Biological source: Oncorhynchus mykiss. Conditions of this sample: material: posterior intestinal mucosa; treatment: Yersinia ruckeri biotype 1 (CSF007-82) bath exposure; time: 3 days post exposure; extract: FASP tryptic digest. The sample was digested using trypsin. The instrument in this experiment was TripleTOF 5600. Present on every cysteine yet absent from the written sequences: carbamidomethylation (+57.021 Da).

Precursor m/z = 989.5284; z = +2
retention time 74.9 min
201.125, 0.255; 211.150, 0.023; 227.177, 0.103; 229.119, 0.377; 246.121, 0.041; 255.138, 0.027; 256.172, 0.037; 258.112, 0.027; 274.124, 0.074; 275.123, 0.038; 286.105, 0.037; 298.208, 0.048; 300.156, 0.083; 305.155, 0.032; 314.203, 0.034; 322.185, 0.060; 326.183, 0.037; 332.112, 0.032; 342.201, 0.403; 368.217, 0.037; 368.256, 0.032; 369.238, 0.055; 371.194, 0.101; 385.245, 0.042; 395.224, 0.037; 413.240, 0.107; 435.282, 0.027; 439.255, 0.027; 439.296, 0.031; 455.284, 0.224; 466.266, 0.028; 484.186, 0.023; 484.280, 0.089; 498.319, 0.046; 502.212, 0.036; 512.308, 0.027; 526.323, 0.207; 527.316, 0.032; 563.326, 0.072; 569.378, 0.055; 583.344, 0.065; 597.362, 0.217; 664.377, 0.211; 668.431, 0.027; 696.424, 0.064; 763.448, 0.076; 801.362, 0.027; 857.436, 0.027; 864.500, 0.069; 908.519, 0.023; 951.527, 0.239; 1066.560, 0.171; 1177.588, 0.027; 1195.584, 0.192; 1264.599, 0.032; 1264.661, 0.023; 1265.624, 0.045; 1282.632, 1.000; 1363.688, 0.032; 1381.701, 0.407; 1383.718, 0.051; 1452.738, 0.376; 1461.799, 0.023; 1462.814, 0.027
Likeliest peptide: DILLAAVSEDSTVTQIFR (confidence 99%)
Monoisotopic mass: 1977.0419 Da | Explained intensity: 74% | Backbone bonds with an ion: 14 of 17 | Observed mass: 1977.042 Da
What each peak is: a(2)+ (201.125) | int IL (227.177) | b(2)+ (229.119) | a(3)+ (314.203) | y(2)+ (322.185) | b(3)+ (342.201) | b(4)+ (455.284) | b(5)+ (526.323) | y(4)+ (563.326) | b(6)+ (597.362) | y(5)+ (664.377) | a(7)+ (668.431) | b(7)+ (696.424) | y(6)+ (763.448) | y(7)+ (864.500) | y(8)+ (951.527) | y(9)+ (1066.560) | y(10)-H2O+ (1177.588) | y(10)+ (1195.584) | y(11)-H2O+ (1264.599) | y(11)+ (1282.632) | y(12)-H2O+ (1363.688) | y(12)+ (1381.701) | y(13)+ (1452.738)